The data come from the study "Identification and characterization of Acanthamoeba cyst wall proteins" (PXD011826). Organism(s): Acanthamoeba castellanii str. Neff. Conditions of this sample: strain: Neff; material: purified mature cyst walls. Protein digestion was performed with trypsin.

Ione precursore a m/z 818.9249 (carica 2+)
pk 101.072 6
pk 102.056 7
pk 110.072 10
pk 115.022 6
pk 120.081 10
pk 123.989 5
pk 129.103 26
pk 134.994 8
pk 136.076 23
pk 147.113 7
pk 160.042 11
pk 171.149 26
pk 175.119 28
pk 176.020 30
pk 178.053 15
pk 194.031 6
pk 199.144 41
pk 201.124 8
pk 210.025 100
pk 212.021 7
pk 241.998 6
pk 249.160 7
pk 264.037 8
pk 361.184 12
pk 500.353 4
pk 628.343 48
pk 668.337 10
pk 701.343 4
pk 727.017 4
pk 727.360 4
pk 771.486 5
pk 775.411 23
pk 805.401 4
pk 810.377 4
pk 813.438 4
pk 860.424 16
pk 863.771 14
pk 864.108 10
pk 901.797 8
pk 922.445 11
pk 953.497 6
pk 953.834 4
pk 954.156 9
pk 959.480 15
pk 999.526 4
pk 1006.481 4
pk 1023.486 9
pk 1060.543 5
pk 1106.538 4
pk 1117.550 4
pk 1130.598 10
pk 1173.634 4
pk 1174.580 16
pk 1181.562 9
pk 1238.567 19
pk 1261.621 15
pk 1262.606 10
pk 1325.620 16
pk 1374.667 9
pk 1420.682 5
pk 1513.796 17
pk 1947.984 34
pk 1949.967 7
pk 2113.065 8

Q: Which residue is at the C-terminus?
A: Arginine, symbol R.

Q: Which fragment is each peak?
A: 175.119 [y1 +R] | 361.184 [y3 +AD] | 628.343 [y6 +PGI] | 775.411 [y7 +F] | 922.445 [y8 +M(+15.99)] | 1023.486 [y9 +T] | 1181.562 [y11 +GT] | 1325.620 [y13 +SG] | 199.144 [b2 +VV] | 1060.543 [y10-CH4SO] | 1174.580 [y12-CH4SO] | 1261.621 [y13-CH4SO] | 1420.682 [y14-H2O] | 171.149 [a2] | 120.081 [Imm-F]

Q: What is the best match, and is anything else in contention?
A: VVLSGGTTM(+15.99)FPGIADR (confident)

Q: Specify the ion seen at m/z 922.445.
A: The peak at m/z 922.445 is assigned to y8, which represents the last 8 residues (MFPGIADR), charge 1+.

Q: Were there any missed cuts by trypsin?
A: None were missed.

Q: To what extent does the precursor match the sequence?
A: m/z (calc) = 818.9218; error = +3.8 ppm.